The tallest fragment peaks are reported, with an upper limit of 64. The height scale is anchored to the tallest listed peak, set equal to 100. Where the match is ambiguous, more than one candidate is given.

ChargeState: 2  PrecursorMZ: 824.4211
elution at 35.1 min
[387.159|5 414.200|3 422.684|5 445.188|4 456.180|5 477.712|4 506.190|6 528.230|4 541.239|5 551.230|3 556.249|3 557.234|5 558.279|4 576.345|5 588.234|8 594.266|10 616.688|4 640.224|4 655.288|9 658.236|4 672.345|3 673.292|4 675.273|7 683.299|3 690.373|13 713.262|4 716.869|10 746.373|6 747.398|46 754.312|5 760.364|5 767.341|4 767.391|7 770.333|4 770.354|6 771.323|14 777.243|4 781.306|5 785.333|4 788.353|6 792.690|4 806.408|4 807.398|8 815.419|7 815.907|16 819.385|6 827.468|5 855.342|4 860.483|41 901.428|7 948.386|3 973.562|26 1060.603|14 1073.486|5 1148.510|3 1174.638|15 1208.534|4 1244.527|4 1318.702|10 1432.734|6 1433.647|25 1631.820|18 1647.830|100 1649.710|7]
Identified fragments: 690.373 (y6), 747.398 (y7 +G), 860.483 (y8 +L), 973.562 (y9 +L), 1060.603 (y10 +S), 1174.638 (y11 +N), 1318.702 (y13 +GS), 1432.734 (y14 +N), 716.869 (y14^2), 767.391 (y15^2 +T), 387.159 (b4), 588.234 (b6 +SN), 675.273 (b7 +S), 788.353 (b8 +L), 901.428 (b9 +L), 1073.486 (b11 +GD), 456.180 (b5-H2O), 658.236 (b7-NH3), 770.333 (b8-H2O), 771.323 (b8-NH3), 1244.527 (b13-NH3), 815.419 (p-H2O^2), 815.907 (p-NH3^2), 1647.830 (p)
Proposed peptide: NTNGSNSLLGDTSLVR - very strong
PTMs: none; Calculated monoisotopic mass: 1646.8224 Da; Share of listed intensity explained: 63%; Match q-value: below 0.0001; Protein match: TonB-dependent receptor (CCNA_02910, A0A0H3CBS1); Protein positions: 456-471; Species: Caulobacter vibrioides; Peptide ends: one end was not made by the enzyme; Order not fixed by the main ion series: T12-R16

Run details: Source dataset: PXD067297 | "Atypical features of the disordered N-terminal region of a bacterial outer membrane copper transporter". Source organism: Caulobacter vibrioides NA1000. Sample details: strain: NA1000; medium: PYE. Peptides were produced with trypsin as the protease. Source instrument: timsTOF Pro.